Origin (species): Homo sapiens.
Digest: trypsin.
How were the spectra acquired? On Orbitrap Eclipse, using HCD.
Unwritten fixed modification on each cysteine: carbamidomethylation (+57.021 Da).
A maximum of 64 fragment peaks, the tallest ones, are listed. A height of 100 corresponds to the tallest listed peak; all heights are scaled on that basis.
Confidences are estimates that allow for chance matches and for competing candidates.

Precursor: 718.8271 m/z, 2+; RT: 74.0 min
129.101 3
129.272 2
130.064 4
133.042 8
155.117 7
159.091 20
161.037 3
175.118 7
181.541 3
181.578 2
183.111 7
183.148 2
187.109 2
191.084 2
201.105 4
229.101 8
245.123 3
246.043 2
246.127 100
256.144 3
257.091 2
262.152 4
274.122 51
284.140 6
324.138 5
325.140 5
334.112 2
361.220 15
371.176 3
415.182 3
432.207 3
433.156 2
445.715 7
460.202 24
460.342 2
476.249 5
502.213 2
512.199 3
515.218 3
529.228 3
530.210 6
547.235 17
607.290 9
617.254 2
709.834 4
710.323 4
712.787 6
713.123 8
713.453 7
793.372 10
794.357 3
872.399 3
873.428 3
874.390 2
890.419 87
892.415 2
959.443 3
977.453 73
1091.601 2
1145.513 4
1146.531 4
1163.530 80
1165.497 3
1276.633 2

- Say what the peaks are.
  175.12 = y1 +R, 262.15 = y2 +S, 361.22 = y3 +V, 476.25 = y4 +D, 607.29 = y5 +M, 793.37 = y6 +W, 890.42 = y7 +P, 445.72 = y7²⁺, 977.45 = y8 +S, 1163.53 = y9 +W, 1276.63 = y10 +L, 274.12 = b2 +CL, 460.20 = b3 +W, 547.24 = b4 +S, 245.12 = y2-NH3, 872.40 = y7-H2O, 959.44 = y8-H2O, 1145.51 = y9-H2O, 529.23 = b4-H2O, 133.04 = a1, 246.13 = a2, 432.21 = a3, 709.83 = parent-H2O²⁺, 710.32 = parent-NH3²⁺, 187.11 = internal VS, 256.14 = internal PW-CO, 284.14 = internal PW, 415.18 = internal PWM, 433.16 = internal WMD, 502.21 = internal SPWM, 530.21 = internal PWMD, 159.09 = immonium W

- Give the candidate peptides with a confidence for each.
  CLWSPWMDVSR
Conf.: 99%

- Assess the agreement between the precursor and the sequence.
  The error is +1.4 ppm relative to the theoretical m/z of 718.8261.

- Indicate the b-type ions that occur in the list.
  b2, b3 and b4.